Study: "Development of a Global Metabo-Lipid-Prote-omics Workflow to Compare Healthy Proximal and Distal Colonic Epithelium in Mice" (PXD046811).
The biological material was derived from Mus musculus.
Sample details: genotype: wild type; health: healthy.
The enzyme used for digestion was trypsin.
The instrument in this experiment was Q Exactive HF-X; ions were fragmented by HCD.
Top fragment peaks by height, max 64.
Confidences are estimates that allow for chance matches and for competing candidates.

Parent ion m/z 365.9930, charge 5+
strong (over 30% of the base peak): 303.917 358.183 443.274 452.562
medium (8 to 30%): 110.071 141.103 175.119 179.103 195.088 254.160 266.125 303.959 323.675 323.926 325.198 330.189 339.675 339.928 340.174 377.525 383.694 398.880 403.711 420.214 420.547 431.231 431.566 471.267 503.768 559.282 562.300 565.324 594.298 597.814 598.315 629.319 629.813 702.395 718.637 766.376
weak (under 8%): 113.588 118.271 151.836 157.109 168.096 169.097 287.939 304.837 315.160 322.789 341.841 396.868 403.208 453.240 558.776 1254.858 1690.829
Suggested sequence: RGGSLPAGHQVHGHM(ox)LR (0.99)
Calculated monoisotopic mass: 1824.9278 Da
Precursor error: +0.4 ppm
Share of listed intensity explained: 54%
Cleavages seen: 8 of 16
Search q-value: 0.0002
Source protein: Basement membrane-specific heparan sulfate proteoglycan core protein (Hspg2, Q05793)
Protein positions: 2185-2201
Precursor neutral mass: 1824.929 Da
Order not shown by the fragments: R1-S4, H9-V11, G13-L16
Peak labels:
mz,ion
358.183,b4
452.562,y12^3
443.274,a5
330.189,a4
340.174,b4-H2O
629.813,y11^2
110.071,imm H
471.267,b5
594.298,y10^2
562.300,y10-CH4SO^2
598.315,y11-CH4SO^2 M+1
420.547,y11^3 M+1
420.214,y11^3
597.814,y11-CH4SO^2
629.319,y5
565.324,y5-CH4SO
383.694,y6^2
175.119,y1
266.125,internal-AGH
377.525,y9^3
766.376,y6
157.109,y1-H2O
315.160,y5^2